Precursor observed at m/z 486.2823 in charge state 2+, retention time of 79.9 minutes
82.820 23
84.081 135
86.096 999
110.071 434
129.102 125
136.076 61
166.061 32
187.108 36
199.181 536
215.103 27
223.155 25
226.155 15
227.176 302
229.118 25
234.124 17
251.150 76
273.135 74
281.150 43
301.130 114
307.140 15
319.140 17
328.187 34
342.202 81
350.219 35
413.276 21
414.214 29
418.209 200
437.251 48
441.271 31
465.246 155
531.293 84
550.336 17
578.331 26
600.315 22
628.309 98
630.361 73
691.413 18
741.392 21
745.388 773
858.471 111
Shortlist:
- LLDVIHYV, 99%
Mods: none
Chemical formula: C47H74N10O12
Monoisotopic mass: 970.5488 Da
Backbone bonds with an ion: 6 of 7
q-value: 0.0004
Measured neutral mass: 970.550 Da
Residues the ladder does not order: Y7-V8
Peak identities: 86.096 is Imm-L/I | 110.071 is Imm-H | 136.076 is Imm-Y | 187.108 is internal DV-CO | 199.181 is a2 | 215.103 is internal DV | 223.155 is internal IH-CO | 227.176 is b2 | 229.118 is internal LD | 251.150 is internal IH | 273.135 is internal HY-CO | 281.150 is y2 | 301.130 is internal HY | 328.187 is internal LDV | 342.202 is b3 | 350.219 is internal VIH | 413.276 is a4 | 414.214 is internal IHY | 418.209 is y3 | 441.271 is b4 | 465.246 is internal DVIH | 531.293 is y4 | 630.361 is y5 | 691.413 is b6 | 745.388 is y6 | 858.471 is y7

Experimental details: Organism(s): Homo sapiens. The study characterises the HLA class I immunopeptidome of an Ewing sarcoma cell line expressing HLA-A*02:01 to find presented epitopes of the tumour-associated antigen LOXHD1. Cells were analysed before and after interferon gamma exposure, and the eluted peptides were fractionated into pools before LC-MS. Sample conditions: run type: fraction series; strain: SK-N-MC expressing HLA-A*02:01; material: cells; health: Ewing sarcoma; treatment: interferon gamma; dose: 100 IU/mL; time: 24 h; extract: HLA class I peptides (bb7.2 immunoprecipitation); fraction: 8. The peptides were measured without protease digestion. The spectra come from Orbitrap Fusion, and fragmentation was by HCD.